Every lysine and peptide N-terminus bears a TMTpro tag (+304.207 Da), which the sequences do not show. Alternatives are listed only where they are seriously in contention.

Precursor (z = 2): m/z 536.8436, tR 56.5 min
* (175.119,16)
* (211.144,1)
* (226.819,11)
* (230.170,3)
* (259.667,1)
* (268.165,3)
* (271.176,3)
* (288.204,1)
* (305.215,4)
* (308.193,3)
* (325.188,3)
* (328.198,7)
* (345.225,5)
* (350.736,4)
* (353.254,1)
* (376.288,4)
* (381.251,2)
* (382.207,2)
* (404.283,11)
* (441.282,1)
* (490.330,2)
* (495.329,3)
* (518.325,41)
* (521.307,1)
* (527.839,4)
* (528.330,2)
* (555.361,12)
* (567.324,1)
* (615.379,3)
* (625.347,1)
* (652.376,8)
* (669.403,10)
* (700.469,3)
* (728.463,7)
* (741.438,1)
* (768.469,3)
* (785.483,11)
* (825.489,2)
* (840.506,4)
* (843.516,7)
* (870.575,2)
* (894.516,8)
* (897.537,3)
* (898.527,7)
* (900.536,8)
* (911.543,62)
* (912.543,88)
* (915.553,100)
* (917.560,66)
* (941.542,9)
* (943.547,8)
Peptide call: VNPIGLR - 0.99
Molecular formula: C42[13C]7H86N12[15N]2O12; Matched intensity: 29%; Backbone bonds with an ion: 6 of 6; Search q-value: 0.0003; Taxon: Bdellovibrio bacteriovorus; Precursor neutral mass: 1071.673 Da
Assignments: 518.325 [b(2)]; 175.119 [y(1)]; 555.361 [y(5)]; 404.283 [b(1)]; 785.483 [b(5)]; 669.403 [y(6)]; 652.376 [y(6)-NH3]; 728.463 [b(4)]; 328.198 [y(3)-NH3]; 345.225 [y(3)]; 376.288 [a(1)]; 527.839 [precursor-H2O^2]; 305.215 [intact tag]; 700.469 [a(4)]; 615.379 [b(3)]; 325.188 [int NPI]; 271.176 [y(2)-NH3]; 268.165 [int PIG]; 381.251 [int PIGL]; 528.330 [precursor-NH3^2]; 490.330 [a(2)]; 382.207 [int NPIG]; 288.204 [y(2)]; 441.282 [y(4)-NH3]

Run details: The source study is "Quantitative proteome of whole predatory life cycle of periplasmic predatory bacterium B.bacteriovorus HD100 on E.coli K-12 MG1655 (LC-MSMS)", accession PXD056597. Species of origin: Bdellovibrio bacteriovorus HD100. Sample details: strain: HD100 and K-12 MG1655; material: cell pellet; genotype: wild type; medium: Ca/HEPES buffer. Digest: trypsin. Instrument: Orbitrap Fusion Lumos.